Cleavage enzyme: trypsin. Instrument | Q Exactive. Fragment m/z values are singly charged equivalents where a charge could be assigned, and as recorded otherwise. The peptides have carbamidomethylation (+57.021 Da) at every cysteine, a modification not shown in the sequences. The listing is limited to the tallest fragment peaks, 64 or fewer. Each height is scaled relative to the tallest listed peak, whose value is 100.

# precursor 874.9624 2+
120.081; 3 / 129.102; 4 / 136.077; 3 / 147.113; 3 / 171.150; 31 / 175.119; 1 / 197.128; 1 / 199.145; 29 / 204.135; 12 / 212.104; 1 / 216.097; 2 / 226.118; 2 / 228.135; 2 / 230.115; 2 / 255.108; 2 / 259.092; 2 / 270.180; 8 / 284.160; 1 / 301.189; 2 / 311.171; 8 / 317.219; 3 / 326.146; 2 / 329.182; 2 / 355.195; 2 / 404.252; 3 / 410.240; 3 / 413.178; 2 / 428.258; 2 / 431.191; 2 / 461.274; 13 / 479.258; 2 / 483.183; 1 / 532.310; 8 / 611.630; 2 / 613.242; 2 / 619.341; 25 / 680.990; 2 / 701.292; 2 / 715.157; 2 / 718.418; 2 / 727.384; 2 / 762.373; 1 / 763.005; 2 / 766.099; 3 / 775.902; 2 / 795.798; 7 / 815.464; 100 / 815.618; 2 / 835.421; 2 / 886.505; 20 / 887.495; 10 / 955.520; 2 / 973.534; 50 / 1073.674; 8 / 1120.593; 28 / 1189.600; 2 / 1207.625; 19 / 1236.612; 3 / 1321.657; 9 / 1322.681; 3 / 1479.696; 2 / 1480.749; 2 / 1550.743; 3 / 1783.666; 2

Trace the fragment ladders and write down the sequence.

The precursor has m/z 874.9624 and charge 2+, which gives a neutral mass of 1747.910 Da.

From a start of water plus a proton (19.018), the y ions read from the C-terminal end:
y1 147.113: +128.095 = K
y2 204.135: +57.022 = G
y3 317.219: +113.084 = L/I
y4 404.252: +87.033 = S
y5 461.274: +57.022 = G
y6 532.310: +71.036 = A
y7 619.341: +87.031 = S
y8 718.418: +99.077 = V
y9 815.464: +97.046 = P
y10 886.505: +71.041 = A
y11 973.534: +87.029 = S
y12 1120.593: +147.059 = F
y13 1207.625: +87.032 = S
Going from the last y ion to the whole peptide (MH+): 541.29 = residues left unassigned

b series, read from the N-terminus, beginning at a proton (1.007):
b2 199.145: +198.138 = a mass that would fit V + V
b3 270.180: +71.035 = A
b5 428.258: +158.078 = a gap (could be A + S, or G + T, in either order)

b 428.258 plus y 1207.625 differs from the neutral mass plus two protons by 114.04 = N

Sequence with mass gaps: [198.138 Da]A[158.078 Da]NSFSAPVSAGSLGK. Mass does not tell L from I, so L stands for either.

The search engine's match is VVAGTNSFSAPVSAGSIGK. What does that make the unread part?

- VV: calculated 198.137, observed 198.138
- GT: calculated 158.069, observed 158.078
The peptide's calculated mass is 1747.910 Da.

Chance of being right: 0.99
Fragment matches:
147.113: y(1)
204.135: y(2)
317.219: y(3)
404.252: y(4)
461.274: y(5)
532.310: y(6)
619.341: y(7)
718.418: y(8)
815.464: y(9)
886.505: y(10)
973.534: y(11)
1120.593: y(12)
1207.625: y(13)
775.902: y(17)++
199.145: b(2)
270.180: b(3)
428.258: b(5)
129.102: y(1)-H2O
955.520: y(11)-H2O
410.240: b(5)-H2O
171.150: a(2)
197.128: int PV
212.104: int AGT-H2O
216.097: int TN
228.135: int VAG
230.115: int AGT
284.160: int PVS
329.182: int VAGT
120.081: imm(F)